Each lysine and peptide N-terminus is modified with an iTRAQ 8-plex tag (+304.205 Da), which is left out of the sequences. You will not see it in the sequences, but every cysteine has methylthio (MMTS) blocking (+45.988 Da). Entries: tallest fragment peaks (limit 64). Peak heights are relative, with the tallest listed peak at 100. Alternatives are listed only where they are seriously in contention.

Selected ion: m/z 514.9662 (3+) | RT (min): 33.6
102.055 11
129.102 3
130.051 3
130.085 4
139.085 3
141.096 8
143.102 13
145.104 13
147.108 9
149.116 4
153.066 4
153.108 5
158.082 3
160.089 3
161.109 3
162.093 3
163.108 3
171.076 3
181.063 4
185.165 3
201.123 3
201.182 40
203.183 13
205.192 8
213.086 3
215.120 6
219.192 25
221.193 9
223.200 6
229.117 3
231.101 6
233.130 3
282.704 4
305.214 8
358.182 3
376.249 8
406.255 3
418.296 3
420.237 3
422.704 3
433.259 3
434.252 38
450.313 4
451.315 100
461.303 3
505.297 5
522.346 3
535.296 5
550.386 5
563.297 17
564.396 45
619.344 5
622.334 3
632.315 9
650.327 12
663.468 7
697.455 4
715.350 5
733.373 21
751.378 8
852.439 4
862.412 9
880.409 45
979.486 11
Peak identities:
102.055: E immonium
201.123: int(EV-CO)
229.117: int(EV)
282.704: y2++
305.214: tag ion
406.255: a1
434.252: b1
451.315: y1
535.296: a2
563.297: b2
564.396: y2
622.334: a3
632.315: b3-H2O
650.327: b3
663.468: y3
733.373: b4-H2O
751.378: b4
862.412: b5-H2O
880.409: b5
979.486: b6
Proposed peptide: EESTEVLK (very strong)
PTMs: only the fixed ones
Formula: C53[13C]14H115N15[15N]2O23
Precursor mass error: +0.4 ppm
Share of listed intensity explained: 57%
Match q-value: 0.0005
From protein: Calpastatin (CAST, P20810)
Position in protein: 254-261
Protein's organism: Homo sapiens
Precursor neutral mass: 1541.877 Da

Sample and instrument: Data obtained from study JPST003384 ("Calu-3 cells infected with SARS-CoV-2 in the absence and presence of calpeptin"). The sample originates from Homo sapiens. Sample details: strain: Calu-3; material: cells. Enzymatic digestion was performed using trypsin. Spectra from TripleTOF 5600.